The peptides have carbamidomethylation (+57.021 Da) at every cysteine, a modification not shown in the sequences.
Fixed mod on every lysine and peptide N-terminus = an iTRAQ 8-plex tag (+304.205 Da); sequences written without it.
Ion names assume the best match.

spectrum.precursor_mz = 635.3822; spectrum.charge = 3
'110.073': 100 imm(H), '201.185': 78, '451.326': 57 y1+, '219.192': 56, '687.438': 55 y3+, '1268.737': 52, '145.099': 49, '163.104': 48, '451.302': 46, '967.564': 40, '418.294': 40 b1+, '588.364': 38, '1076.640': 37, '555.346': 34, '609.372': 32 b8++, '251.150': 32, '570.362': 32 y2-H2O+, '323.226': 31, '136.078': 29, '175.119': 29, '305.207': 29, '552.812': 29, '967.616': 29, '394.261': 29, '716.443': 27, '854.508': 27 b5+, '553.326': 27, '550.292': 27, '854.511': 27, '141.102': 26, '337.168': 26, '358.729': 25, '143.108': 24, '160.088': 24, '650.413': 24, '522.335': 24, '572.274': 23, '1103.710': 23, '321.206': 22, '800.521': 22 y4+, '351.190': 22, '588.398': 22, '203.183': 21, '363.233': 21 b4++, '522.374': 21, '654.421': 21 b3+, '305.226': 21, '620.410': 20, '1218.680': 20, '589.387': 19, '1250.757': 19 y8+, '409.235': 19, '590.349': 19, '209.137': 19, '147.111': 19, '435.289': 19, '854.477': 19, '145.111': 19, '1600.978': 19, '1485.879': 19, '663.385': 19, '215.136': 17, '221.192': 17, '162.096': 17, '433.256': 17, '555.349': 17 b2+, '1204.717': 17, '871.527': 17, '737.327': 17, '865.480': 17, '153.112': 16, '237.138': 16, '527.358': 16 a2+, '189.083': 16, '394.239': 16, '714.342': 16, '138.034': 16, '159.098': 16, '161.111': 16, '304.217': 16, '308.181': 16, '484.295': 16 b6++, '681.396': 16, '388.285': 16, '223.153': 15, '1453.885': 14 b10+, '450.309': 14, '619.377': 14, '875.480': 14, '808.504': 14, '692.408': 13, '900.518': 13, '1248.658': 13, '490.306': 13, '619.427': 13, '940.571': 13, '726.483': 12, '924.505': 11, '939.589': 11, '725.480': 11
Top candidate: IHVAELHLVHK (near certain, 99%)
Formula: C74[13C]14H146N24[15N]2O20 | Calculated mass: 1903.1617 Da | Error: -19.4 ppm | Matched intensity: 20% | Bonds covered: 9 of 10 | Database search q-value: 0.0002 | Observed mass: 1903.125 Da | Order not fixed by the main ion series: V9-H10

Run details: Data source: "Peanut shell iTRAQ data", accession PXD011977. The sample comes from Arachis hypogaea. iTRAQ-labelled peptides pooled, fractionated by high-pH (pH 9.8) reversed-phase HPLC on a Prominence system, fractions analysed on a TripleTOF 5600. Sample conditions: run type: fraction series; material: shell; extract: high-pH reversed-phase peptide fraction; itraq channels: mixed treatment conditions. Proteins were cut into peptides with trypsin. Which instrument? TripleTOF 5600.